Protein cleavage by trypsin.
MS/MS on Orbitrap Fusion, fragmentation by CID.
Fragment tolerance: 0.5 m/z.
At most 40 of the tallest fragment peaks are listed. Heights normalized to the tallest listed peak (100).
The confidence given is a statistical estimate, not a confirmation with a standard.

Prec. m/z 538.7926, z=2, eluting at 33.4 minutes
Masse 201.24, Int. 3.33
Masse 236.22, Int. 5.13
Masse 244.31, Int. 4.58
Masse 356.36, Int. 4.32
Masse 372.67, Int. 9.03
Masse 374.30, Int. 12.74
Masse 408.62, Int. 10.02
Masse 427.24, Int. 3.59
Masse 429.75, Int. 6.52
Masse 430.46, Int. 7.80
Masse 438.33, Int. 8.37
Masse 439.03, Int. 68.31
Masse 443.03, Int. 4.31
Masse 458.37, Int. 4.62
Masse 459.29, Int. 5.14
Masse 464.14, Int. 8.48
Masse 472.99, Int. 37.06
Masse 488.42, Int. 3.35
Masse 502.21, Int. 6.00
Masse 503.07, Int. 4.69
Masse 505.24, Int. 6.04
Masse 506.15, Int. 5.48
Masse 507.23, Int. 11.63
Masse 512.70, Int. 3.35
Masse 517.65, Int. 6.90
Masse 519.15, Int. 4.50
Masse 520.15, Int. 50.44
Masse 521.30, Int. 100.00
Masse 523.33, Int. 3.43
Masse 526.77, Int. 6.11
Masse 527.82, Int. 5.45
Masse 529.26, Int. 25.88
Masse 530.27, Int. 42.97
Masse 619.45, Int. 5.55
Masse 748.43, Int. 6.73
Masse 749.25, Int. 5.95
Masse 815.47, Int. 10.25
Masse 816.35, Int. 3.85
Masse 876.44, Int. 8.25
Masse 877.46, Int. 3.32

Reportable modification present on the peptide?
The answer is yes: a TMT 6/10/11-plex tag on K5.

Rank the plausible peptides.
TVQEK(+229.16)EN [0.95]

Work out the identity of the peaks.
m/z 619.45: y(3)
m/z 748.43: y(4)
m/z 876.44: y(5)
m/z 439.03: y(5)++
m/z 488.42: y(6)++
m/z 201.24: b(2)
m/z 458.37: b(4)
m/z 815.47: b(5)
m/z 408.62: b(5)++
m/z 472.99: b(6)++
m/z 530.27: p-H2O++
m/z 816.35: b(5) iso1
m/z 877.46: y(5) iso1

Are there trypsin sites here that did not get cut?
1 altogether: after K5.

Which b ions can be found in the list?
b2, b4, b5 and b6.

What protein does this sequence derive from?
Large ribosomal subunit protein uL2 (Rpl8, P62918), residues 251 to 257.